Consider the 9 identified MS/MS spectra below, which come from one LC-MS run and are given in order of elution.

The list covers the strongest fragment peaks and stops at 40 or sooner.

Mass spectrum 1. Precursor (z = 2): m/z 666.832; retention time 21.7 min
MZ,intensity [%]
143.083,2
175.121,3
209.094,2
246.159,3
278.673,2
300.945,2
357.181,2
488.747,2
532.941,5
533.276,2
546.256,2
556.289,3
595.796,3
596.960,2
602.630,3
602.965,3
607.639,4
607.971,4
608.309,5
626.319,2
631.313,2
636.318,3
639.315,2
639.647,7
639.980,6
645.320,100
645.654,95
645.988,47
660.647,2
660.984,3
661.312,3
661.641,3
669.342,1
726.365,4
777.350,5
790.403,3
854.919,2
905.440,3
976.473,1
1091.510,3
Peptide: AAVDAKDSEAEAR
Estimated confidence: 90%
Close rivals: -
Ions assigned: 175.121 y1 +R, 246.159 y2 +A, 777.350 y7, 905.440 y8 +K, 976.473 y9 +A, 488.747 y9^2, 1091.510 y10 +D, 546.256 y10^2, 595.796 y11^2 +V, 631.313 y12^2 +A, 143.083 b2 +AA, 357.181 b4 +VD

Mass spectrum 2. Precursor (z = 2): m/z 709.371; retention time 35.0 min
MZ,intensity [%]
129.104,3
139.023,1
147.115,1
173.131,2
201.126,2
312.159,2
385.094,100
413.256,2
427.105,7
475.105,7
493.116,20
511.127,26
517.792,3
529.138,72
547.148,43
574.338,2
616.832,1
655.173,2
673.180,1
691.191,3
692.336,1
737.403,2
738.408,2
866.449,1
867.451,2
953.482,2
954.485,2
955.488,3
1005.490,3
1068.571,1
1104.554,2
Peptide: ANKVADETDDLVK
Estimated confidence: 90%
Close rivals: -
Ions assigned: 147.115 y1 +K, 1005.490 y9, 1104.554 y10 +V, 616.832 y11^2 +K, 413.256 b4, 129.104 y1-18

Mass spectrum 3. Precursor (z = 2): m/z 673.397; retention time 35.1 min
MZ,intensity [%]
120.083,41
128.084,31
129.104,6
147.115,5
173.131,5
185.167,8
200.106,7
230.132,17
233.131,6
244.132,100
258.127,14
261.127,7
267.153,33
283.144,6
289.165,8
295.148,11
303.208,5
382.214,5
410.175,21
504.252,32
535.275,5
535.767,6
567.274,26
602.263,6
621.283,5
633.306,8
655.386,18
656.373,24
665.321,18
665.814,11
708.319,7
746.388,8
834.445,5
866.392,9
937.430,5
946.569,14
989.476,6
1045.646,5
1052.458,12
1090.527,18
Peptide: GAATVTTVALADKK
Estimated confidence: 90%
Close rivals: -
Ions assigned: 147.115 y1 +K, 946.569 y9, 1045.646 y10 +V, 200.106 b3 +GAA, 129.104 y1-18, 283.144 b4-18, 382.214 b5-18

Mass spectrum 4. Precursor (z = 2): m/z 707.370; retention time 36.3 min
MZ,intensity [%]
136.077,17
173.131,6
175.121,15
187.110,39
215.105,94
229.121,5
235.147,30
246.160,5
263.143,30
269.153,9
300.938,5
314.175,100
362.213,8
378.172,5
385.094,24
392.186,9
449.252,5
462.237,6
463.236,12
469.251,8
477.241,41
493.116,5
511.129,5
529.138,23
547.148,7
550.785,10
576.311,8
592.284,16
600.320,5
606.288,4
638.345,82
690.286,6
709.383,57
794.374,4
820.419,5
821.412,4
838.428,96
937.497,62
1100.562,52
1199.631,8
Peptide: DVVYVEAPTGHAR
Estimated confidence: 99%
Close rivals: -
Ions assigned: 175.121 y1 +R, 246.160 y2 +A, 638.345 y6, 709.383 y7 +A, 838.428 y8 +E, 937.497 y9 +V, 469.251 y9^2, 1100.562 y10 +Y, 550.785 y10^2, 1199.631 y11 +V, 600.320 y11^2, 215.105 b2 +DV, 314.175 b3 +V, 477.241 b4 +Y, 576.311 b5 +V, 820.419 y8-18, 187.110 a2, 229.121 internal VE, 235.147 internal VY-28, 263.143 internal VY, 362.213 internal VVY, 392.186 internal YVE, 136.077 imm. Y

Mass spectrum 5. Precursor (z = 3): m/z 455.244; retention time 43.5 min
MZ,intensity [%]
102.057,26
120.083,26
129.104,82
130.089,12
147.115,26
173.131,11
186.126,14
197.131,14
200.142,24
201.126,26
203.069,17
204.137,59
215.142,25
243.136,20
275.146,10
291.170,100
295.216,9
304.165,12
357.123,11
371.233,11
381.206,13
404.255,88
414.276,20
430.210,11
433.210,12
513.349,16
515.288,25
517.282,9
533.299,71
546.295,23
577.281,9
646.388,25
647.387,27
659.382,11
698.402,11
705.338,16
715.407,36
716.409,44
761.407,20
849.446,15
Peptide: GRTDFQILEER
Estimated confidence: 90%
Close rivals: -
Ions assigned: 304.165 y2 +ER, 433.210 y3 +E, 546.295 y4 +L, 659.382 y5 +I, 430.210 b4, 577.281 b5 +F, 705.338 b6 +Q, 102.057 imm. E, 120.083 imm. F
Looks chimeric with: AKLTVSDLELSGK [z=3] - 147.115 y1, 200.142 b2, 204.137 y2, 291.170 y3, 404.255 y4, 414.276 b4, 513.349 b5, 533.299 y5, 646.388 y6, 715.407 b7

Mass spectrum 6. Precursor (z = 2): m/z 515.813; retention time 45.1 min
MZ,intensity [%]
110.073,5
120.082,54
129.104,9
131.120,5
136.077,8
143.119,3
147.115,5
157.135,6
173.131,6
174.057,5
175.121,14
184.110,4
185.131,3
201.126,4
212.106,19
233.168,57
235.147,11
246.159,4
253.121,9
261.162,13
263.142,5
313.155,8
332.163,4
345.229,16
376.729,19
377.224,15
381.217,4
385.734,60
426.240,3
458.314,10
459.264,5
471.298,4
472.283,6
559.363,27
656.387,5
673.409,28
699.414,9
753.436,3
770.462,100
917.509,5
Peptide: IFPNTIVAR
Estimated confidence: 99%
Close rivals: -
Ions assigned: 175.121 y1 +R, 246.159 y2 +A, 345.229 y3 +V, 458.314 y4 +I, 559.363 y5 +T, 673.409 y6 +N, 770.462 y7 +P, 385.734 y7^2, 261.162 b2 +IF, 656.387 y6-17, 753.436 y7-17, 376.729 y7-18^2, 377.224 y7-17^2, 233.168 a2, 184.110 internal PN-28, 212.106 internal PN, 313.155 internal PNT, 426.240 internal PNTI, 120.082 imm. F

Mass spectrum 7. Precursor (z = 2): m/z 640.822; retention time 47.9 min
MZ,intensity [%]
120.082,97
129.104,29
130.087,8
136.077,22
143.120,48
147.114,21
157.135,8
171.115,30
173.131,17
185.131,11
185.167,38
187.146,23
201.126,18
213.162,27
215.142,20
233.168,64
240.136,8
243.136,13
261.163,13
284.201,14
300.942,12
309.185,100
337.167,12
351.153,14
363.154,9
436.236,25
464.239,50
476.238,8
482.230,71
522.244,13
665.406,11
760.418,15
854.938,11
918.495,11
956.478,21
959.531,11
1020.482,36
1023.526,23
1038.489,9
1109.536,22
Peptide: FLGTM[+15.9949]IEYYK
Estimated confidence: 90%
Close rivals: -
Ions assigned: 147.114 y1 +K, 482.230 y7^2, 1020.482 y8 +G, 261.163 b2 +FL, 129.104 y1-18, 130.087 y1-17, 956.478 y8-64, 233.168 a2, 120.082 imm. F, 136.077 imm. Y

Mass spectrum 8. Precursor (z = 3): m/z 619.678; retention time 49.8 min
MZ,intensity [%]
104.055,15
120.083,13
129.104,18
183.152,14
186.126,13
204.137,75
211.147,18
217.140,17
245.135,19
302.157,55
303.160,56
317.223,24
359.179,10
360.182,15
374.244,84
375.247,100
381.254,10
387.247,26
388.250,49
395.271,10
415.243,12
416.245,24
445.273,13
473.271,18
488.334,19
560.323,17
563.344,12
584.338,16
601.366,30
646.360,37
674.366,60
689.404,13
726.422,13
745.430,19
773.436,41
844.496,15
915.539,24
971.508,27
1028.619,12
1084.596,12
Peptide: KALELGNMNIVNSQLGR
Estimated confidence: 90%
Close rivals: -
Ions assigned: 560.323 y5, 674.366 y6 +N, 773.436 y7 +V, 726.422 b7, 971.508 b9 +MN, 1084.596 b10 +I, 104.055 imm. M

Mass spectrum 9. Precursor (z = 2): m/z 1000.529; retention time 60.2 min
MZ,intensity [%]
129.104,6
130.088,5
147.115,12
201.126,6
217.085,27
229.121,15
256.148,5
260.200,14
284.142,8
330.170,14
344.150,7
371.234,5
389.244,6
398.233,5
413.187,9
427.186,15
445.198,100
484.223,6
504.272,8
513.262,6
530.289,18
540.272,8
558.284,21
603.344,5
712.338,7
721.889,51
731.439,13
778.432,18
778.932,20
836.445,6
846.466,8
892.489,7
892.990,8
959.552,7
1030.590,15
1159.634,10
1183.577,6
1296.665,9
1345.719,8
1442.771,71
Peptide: TDIDLPWEALDKVDEIK
Estimated confidence: 99%
Close rivals: -
Ions assigned: 147.115 y1 +K, 260.200 y2 +I, 389.244 y3 +E, 504.272 y4 +D, 603.344 y5 +V, 731.439 y6 +K, 846.466 y7 +D, 959.552 y8 +L, 1030.590 y9 +A, 1159.634 y10 +E, 1345.719 y11 +W, 1442.771 y12 +P, 721.889 y12^2, 778.432 y13^2 +L, 892.489 y15^2 +ID, 217.085 b2 +TD, 330.170 b3 +I, 445.198 b4 +D, 558.284 b5 +L, 129.104 y1-18, 130.088 y1-17, 371.234 y3-18, 427.186 b4-18, 540.272 b5-18, 530.289 a5, 201.126 internal DI-28, 229.121 internal DI, 256.148 internal PW-28, 284.142 internal PW, 344.150 internal DID, 413.187 internal PWE, 484.223 internal PWEA, 712.338 internal PWEALD, 778.932 y13^2 iso1, 892.990 y15^2 iso1

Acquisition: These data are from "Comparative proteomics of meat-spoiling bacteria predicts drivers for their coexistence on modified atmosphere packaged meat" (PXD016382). The sample: material: bacterial cells; medium: meat simulation medium; time: exponential growth phase. Peptides were produced with trypsin as the protease. Acquired on Q Exactive HF-X with HCD.